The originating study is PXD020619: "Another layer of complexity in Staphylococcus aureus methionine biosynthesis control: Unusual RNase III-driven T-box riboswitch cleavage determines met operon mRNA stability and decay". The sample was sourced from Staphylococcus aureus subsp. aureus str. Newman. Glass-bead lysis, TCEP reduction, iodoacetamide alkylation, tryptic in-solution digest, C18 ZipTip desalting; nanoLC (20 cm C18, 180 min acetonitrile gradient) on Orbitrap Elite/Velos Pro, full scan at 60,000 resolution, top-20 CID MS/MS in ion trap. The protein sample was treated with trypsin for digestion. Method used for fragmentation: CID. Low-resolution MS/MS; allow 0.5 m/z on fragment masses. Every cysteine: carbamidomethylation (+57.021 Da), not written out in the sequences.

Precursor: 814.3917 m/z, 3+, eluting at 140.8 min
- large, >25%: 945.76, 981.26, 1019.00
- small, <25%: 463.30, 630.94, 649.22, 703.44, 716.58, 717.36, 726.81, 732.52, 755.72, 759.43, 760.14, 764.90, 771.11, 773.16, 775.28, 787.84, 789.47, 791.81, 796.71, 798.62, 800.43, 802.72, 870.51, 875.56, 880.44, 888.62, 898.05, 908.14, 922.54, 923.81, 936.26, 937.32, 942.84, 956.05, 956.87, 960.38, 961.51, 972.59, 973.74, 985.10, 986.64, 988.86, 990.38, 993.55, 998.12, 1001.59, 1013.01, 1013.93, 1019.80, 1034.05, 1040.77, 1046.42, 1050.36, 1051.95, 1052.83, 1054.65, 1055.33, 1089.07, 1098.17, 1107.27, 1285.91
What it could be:
  DMSFANCALPYVIGEVVEDRR [90%]
Calculated mass: 2440.1515 Da
Precursor mass error: +0.7 ppm
Bond coverage: 7 of 20
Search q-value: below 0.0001
Measured neutral mass: 2440.153 Da
Order not fixed by the main ion series: D1-M2, S3-F4, C7-A8, Y11-R21
Ions assigned: 649.22 (b6-NH3); 716.58 (y12++); 773.16 (y13++); 888.62 (y15++); 945.76 (y16++); 981.26 (y17++); 1098.17 (y19++); 1107.27 (b10)